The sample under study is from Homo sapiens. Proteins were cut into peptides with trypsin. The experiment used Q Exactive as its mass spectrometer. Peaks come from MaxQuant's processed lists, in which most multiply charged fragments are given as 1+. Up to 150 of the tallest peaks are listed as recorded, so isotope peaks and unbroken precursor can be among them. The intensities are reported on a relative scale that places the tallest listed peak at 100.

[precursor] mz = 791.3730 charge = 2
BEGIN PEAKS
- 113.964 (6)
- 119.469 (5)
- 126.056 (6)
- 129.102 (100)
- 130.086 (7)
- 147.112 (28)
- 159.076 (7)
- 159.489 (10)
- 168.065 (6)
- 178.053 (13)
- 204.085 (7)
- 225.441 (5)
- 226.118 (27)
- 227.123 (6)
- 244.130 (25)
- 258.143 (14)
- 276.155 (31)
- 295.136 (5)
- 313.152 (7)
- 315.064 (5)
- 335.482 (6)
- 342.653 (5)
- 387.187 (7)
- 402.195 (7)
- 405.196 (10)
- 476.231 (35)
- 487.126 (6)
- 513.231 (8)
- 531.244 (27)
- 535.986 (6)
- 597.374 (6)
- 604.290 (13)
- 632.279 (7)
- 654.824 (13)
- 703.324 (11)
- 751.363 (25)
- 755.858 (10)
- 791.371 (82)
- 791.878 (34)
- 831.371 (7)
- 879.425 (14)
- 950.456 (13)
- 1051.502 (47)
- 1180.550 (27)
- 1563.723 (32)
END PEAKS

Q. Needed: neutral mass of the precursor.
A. Result 1580.731 Da; calc: (m/z − 1.00728) × 2.

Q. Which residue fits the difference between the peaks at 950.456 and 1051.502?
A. Subtraction gives 101.046, which matches the residue mass of threonine (T) (101.048).

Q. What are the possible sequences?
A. ASDKETAQFQAEEK
Confidence in the match: 0.99
Alternative assignments: n/a

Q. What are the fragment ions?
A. y1-H2O at 129.102; parent²⁺ at 791.371; y9 at 1051.502; y4 at 476.231; parent²⁺+i at 791.878; y2 at 276.155; y1 at 147.112; b5 at 531.244; y10 at 1180.550; internal-DK at 244.130; y6 at 751.363; y2-H2O at 258.143; y7 at 879.425; y8 at 950.456; y11²⁺ at 654.824; y5 at 604.290; b7 at 703.324; y13²⁺ at 755.858; y3 at 405.196; b5-H2O at 513.231; b6 at 632.279; b4 at 402.195; y1-NH3 at 130.086; y3-H2O at 387.187; b2 at 159.076; b8 at 831.371

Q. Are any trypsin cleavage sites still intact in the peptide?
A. 1, located after K4.

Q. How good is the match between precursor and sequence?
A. theoretical_mz=791.3732; error=-0.2 ppm.

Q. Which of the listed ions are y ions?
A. y1, y2, y3, y4, y5, y6, y7, y8, y9, y10, y11 and y13.

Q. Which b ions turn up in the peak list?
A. b2, b4, b5, b6, b7 and b8.